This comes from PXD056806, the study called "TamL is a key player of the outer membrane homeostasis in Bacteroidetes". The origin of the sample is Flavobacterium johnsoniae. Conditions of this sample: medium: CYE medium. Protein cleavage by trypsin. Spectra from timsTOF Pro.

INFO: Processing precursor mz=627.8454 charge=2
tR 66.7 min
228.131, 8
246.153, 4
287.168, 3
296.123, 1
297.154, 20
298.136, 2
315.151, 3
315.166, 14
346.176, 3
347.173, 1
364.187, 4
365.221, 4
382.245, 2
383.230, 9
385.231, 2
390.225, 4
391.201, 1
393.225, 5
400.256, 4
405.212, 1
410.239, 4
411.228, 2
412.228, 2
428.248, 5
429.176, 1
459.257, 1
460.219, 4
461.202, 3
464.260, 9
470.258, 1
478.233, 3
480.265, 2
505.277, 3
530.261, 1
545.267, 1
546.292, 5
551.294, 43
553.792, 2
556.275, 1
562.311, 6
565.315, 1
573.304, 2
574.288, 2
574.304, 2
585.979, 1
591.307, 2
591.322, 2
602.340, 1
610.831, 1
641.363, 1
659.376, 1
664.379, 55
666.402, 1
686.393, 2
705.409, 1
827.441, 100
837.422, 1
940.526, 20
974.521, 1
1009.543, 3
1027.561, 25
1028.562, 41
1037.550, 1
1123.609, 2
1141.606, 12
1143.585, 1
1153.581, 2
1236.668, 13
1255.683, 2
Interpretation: INSIYISAFAR, very strong
Precursor error: -0.5 ppm
Observed mass: 1253.676 Da
Labelled peaks: 246.15: y2 | 393.23: y3 | 464.26: y4 | 551.29: y5 | 664.38: y6 | 827.44: y7 | 940.53: y8 | 1027.56: y9 | 1141.61: y10 | 228.13: b2 | 315.17: b3 | 428.25: b4 | 591.31: b5 | 1009.54: b9 | 405.21: y7-H2O++ | 505.28: y9-H2O++ | 1123.61: y10-H2O | 297.15: b3-H2O | 298.14: b3-NH3 | 410.24: b4-H2O | 411.23: b4-NH3 | 573.30: b5-H2O | 574.29: b5-NH3 | 686.39: b6-H2O | 287.17: a3 | 400.26: a4 | 346.18: int. SIY-H2O | 364.19: int. SIY | 478.23: int. NSIY